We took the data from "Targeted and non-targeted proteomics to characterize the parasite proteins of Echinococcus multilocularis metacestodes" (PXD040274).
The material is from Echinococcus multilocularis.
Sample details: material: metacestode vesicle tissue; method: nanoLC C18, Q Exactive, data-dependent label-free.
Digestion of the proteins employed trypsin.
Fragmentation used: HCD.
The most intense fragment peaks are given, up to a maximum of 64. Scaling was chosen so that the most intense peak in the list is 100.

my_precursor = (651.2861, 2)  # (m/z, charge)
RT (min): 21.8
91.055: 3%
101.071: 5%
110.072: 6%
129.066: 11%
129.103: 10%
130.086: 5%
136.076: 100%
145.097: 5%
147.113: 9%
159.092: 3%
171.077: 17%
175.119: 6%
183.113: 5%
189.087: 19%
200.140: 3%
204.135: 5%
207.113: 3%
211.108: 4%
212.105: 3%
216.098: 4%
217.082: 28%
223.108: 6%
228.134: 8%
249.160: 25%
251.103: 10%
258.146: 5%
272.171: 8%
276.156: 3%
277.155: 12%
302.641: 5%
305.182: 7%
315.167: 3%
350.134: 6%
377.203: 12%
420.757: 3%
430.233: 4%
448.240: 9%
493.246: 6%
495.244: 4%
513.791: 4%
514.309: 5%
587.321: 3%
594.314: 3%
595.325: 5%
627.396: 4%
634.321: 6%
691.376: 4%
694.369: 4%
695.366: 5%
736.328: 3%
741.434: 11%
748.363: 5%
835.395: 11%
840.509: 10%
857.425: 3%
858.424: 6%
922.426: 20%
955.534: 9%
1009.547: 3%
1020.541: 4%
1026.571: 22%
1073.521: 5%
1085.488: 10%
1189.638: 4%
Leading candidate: TDYSSNWATEK
Est. probability: 0.99
Other candidates: none
PTMs: none
Monoisotopic mass: 1300.5572 Da
Matched intensity: 49%
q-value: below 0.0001
Protein: Probable imidazolonepropionase (EmuJ_001045500, A0A068YKP8)
Taxon: Echinococcus multilocularis
Precursor neutral mass: 1300.558 Da
Residues the ladder does not order: T1-D2
Peak annotations: 129.103 -> y1-18; 130.086 -> y1-17; 136.076 -> Imm-Y; 147.113 -> y1; 159.092 -> Imm-W; 189.087 -> a2; 217.082 -> b2; 223.108 -> internal YS-28; 251.103 -> internal YS; 258.146 -> y2-18; 276.156 -> y2; 377.203 -> y3; 430.233 -> y4-18; 448.240 -> y4; 634.321 -> y5; 748.363 -> y6; 835.395 -> y7; 922.426 -> y8; 1085.488 -> y9
Probably co-isolated: IYADVNLNKPR, 2+, precursor 651.86. Ions: 175.119 -> y1; 272.171 -> y2; 277.155 -> b2; 514.309 -> y4; 627.396 -> y5; 741.434 -> y6; 840.509 -> y7; 955.534 -> y8; 1026.571 -> y9; 1189.638 -> y10